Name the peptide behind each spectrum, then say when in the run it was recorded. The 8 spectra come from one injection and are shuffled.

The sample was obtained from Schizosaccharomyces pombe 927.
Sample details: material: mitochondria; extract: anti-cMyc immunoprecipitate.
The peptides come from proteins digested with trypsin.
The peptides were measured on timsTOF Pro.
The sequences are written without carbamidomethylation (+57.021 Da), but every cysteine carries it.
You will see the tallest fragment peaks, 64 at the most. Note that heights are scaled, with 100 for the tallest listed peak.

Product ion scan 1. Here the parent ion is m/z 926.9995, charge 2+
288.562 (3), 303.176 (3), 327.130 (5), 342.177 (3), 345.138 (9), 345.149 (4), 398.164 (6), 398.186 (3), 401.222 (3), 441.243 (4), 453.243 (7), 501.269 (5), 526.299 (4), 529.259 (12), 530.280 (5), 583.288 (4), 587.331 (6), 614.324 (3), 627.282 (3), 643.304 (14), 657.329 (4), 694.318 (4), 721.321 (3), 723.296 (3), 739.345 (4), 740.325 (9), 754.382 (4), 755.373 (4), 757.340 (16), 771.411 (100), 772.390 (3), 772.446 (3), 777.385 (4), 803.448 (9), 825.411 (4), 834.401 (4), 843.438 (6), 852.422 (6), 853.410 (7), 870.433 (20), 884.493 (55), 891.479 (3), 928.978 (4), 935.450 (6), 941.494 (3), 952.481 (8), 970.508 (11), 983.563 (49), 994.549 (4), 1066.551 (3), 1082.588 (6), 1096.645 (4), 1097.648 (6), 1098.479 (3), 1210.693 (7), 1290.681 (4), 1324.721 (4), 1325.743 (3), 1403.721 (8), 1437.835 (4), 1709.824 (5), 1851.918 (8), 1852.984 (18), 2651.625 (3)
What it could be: {"ENTALNNIVLPSGNLQR": "99%"}
Fragment ions:
m/z 303.176: y2
m/z 587.331: y5
m/z 771.411: y7
m/z 884.493: y8
m/z 983.563: y9
m/z 1096.645: y10
m/z 1210.693: y11
m/z 1324.721: y12
m/z 1437.835: y13
m/z 345.138: b3
m/z 529.259: b5
m/z 643.304: b6
m/z 757.340: b7
m/z 870.433: b8
m/z 1082.588: b10
m/z 657.329: y6-NH3
m/z 754.382: y7-NH3
m/z 327.130: b3-H2O
m/z 398.164: b4-H2O
m/z 739.345: b7-H2O
m/z 740.325: b7-NH3
m/z 852.422: b8-H2O
m/z 853.410: b8-NH3
m/z 952.481: b9-NH3
m/z 501.269: a5
m/z 1852.984: precursor
m/z 342.177: internal LNN
m/z 441.243: internal NNIV
Recorded at 74.2 min

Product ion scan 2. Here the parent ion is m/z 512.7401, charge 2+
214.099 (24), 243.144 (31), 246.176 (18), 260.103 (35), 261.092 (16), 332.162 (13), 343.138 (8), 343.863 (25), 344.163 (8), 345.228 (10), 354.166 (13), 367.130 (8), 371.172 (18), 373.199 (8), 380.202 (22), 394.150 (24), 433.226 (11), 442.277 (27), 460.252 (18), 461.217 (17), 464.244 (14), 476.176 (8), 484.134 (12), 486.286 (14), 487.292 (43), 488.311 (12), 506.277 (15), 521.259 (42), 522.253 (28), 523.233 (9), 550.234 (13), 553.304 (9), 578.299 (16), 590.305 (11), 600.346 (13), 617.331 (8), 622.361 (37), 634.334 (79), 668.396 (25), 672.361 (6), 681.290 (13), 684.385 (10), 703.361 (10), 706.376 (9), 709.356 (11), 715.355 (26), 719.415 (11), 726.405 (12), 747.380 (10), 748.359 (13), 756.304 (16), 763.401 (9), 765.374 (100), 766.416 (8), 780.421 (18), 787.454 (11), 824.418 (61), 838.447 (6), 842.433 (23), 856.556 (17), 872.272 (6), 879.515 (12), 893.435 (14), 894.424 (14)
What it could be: {"MQMISQMR": "98%"}
Fragment ions:
m/z 634.334: y5
m/z 765.374: y6
m/z 893.435: y7
m/z 260.103: b2
m/z 748.359: y6-NH3
m/z 332.162: internal MIS
Recorded at 48.6 min

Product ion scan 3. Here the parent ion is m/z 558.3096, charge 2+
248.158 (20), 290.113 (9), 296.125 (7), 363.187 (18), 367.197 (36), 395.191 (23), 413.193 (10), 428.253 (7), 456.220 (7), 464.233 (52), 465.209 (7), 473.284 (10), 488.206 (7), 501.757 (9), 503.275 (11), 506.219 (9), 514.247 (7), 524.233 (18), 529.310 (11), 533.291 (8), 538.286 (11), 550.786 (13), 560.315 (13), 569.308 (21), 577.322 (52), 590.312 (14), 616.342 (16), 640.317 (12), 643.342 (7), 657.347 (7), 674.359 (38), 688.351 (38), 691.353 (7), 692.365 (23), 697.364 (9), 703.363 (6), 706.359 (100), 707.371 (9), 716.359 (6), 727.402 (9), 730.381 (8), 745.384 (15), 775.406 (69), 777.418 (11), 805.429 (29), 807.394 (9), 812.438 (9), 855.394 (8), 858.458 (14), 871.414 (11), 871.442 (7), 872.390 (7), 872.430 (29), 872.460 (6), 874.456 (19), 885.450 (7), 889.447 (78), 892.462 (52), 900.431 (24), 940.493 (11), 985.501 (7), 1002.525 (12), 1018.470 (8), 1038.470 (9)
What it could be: {"LLNTNSANLR": "99%"}
Fragment ions:
m/z 473.284: y4
m/z 560.315: y5
m/z 674.359: y6
m/z 775.406: y7
m/z 889.447: y8
m/z 1002.525: y9
m/z 643.342: b6
m/z 871.442: y8-H2O
m/z 872.430: y8-NH3
m/z 985.501: y9-NH3
Recorded at 44.6 min

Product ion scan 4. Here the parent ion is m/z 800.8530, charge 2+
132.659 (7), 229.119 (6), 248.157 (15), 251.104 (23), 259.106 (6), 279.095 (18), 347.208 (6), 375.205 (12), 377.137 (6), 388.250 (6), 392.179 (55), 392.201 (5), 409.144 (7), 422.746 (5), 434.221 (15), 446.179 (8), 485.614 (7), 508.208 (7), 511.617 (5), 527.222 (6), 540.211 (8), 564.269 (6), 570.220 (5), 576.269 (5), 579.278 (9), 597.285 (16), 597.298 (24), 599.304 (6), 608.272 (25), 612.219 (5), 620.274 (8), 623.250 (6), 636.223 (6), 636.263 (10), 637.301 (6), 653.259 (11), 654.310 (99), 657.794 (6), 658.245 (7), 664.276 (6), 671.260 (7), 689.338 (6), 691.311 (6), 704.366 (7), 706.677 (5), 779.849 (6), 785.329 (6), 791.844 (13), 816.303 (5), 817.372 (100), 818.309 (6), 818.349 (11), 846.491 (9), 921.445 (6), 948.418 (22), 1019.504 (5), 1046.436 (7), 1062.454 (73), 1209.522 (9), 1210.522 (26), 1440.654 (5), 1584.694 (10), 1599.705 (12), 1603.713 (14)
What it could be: {"YDIFNMYGYGETK": "99%"}
Fragment ions:
m/z 248.157: y2
m/z 434.221: y4
m/z 597.285: y5
m/z 654.310: y6
m/z 817.372: y7
m/z 948.418: y8
m/z 1062.454: y9
m/z 1209.522: y10
m/z 279.095: b2
m/z 392.179: b3
m/z 579.278: y5-H2O
m/z 636.263: b5-NH3
m/z 251.104: a2
m/z 791.844: precursor-H2O^2+
m/z 229.119: internal DI
Recorded at 81.6 min

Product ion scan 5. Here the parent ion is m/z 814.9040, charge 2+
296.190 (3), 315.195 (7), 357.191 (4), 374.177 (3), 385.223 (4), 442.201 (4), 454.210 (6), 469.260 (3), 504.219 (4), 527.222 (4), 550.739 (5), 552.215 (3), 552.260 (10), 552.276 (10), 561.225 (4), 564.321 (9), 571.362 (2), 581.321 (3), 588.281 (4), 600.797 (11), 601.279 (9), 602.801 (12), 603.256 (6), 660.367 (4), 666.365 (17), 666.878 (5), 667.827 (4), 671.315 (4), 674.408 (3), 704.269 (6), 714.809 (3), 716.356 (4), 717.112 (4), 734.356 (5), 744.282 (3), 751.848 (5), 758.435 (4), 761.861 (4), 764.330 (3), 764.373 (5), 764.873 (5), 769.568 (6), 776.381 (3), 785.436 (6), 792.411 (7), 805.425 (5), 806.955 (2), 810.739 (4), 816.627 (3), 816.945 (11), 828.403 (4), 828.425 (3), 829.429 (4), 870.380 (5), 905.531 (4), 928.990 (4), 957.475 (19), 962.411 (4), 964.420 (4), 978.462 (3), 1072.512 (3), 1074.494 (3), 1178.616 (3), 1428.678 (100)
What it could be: {"TVPMKDEYITFER": "99%"}
Fragment ions:
m/z 552.276: y4
m/z 828.425: y6
m/z 957.475: y7
m/z 600.797: y9^2+
m/z 1428.678: y11
m/z 764.373: y12^2+
m/z 764.330: internal PMKDEY
m/z 764.873: y12^2+ iso1
Recorded at 60.7 min

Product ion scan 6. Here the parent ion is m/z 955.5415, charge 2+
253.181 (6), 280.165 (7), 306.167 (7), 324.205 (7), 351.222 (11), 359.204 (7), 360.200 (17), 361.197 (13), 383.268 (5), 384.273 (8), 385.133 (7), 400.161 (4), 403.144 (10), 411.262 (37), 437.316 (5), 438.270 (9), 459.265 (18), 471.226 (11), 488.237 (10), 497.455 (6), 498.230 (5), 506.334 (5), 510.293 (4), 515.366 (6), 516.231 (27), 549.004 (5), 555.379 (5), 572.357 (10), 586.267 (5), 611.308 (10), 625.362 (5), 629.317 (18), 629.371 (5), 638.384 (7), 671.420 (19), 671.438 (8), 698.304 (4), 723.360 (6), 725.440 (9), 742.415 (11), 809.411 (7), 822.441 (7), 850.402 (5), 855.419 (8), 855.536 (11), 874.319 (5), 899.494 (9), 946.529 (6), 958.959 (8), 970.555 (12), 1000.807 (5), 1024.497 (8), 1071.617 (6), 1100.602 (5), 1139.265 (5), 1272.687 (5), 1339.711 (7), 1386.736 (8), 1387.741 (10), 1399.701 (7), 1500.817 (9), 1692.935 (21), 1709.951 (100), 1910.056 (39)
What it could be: {"LSPLINSNTDAIVLVANR": "99%"}
Fragment ions:
m/z 360.200: y3
m/z 459.265: y4
m/z 572.357: y5
m/z 671.420: y6
m/z 855.536: y8
m/z 970.555: y9
m/z 1071.617: y10
m/z 1272.687: y12
m/z 1386.736: y13
m/z 1709.951: y16
m/z 411.262: b4
m/z 638.384: b6
m/z 1692.935: y16-NH3
m/z 280.165: b3-H2O
m/z 506.334: b5-H2O
m/z 822.441: b8-NH3
m/z 383.268: a4
m/z 946.529: precursor-H2O^2+
m/z 438.270: internal PLIN
m/z 1387.741: y13 iso1
Recorded at 85.2 min

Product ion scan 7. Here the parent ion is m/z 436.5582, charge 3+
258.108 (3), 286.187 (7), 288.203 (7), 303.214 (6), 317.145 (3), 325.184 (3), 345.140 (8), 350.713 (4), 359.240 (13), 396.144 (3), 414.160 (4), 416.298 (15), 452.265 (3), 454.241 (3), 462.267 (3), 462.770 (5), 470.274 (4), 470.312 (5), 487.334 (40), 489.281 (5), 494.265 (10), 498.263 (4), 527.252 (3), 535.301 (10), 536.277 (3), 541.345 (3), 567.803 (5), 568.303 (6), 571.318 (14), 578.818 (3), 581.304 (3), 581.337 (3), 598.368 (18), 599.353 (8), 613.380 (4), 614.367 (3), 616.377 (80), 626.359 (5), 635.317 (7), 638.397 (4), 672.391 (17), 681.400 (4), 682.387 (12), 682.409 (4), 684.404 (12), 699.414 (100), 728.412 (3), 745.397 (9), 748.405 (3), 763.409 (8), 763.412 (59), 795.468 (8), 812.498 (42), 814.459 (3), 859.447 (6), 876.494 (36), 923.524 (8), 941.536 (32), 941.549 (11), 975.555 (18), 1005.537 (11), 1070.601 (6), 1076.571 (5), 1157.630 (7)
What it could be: {"SSGAEIM(ox)EAIRK": "99%"}
Fragment ions:
m/z 303.214: y2
m/z 416.298: y3
m/z 487.334: y4
m/z 616.377: y5
m/z 763.412: y6
m/z 876.494: y7
m/z 1005.537: y8
m/z 1076.571: y9
m/z 286.187: y2-NH3
m/z 470.312: y4-NH3
m/z 598.368: y5-H2O
m/z 599.353: y5-NH3
m/z 699.414: y6-CH4SO
m/z 745.397: y6-H2O
m/z 812.498: y7-CH4SO
m/z 941.536: y8-CH4SO
m/z 494.265: y8-H2O^2+
m/z 414.160: b5-H2O
m/z 258.108: internal GAE
m/z 345.140: internal SGAE
m/z 470.274: internal EAIR
Recorded at 37.2 min

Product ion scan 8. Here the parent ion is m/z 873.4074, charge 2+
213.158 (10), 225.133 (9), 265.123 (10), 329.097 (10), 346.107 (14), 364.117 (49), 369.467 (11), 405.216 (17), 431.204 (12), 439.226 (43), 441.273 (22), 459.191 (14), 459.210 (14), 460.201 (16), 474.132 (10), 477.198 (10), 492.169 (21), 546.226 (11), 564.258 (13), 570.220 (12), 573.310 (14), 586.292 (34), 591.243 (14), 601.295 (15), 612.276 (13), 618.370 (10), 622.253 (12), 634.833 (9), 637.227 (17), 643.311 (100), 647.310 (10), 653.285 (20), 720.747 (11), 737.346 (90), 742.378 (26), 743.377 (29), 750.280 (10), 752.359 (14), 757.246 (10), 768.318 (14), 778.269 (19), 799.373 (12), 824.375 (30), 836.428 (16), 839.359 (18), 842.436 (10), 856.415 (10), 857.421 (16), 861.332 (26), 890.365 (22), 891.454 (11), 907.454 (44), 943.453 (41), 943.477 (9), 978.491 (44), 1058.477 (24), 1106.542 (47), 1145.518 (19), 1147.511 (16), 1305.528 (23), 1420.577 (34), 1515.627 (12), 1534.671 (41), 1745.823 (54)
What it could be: {"VILDCSDSNVGFYEK": "99%"}
Fragment ions:
m/z 439.226: y3
m/z 586.292: y4
m/z 643.311: y5
m/z 742.378: y6
m/z 856.415: y7
m/z 943.453: y8
m/z 1058.477: y9
m/z 1145.518: y10
m/z 1305.528: y11
m/z 653.285: y11^2+
m/z 1420.577: y12
m/z 213.158: b2
m/z 441.273: b4
m/z 601.295: b5
m/z 564.258: y10-H2O^2+
m/z 1515.627: y13-H2O
m/z 573.310: a5
Likely co-fragmented peptide: ESM(ox)IYQAAVFNDDVK/2 at m/z 873.41, with b3 364.117, y6 737.346, b7 839.359, y8 907.454, y9 978.491
Recorded at 67.3 min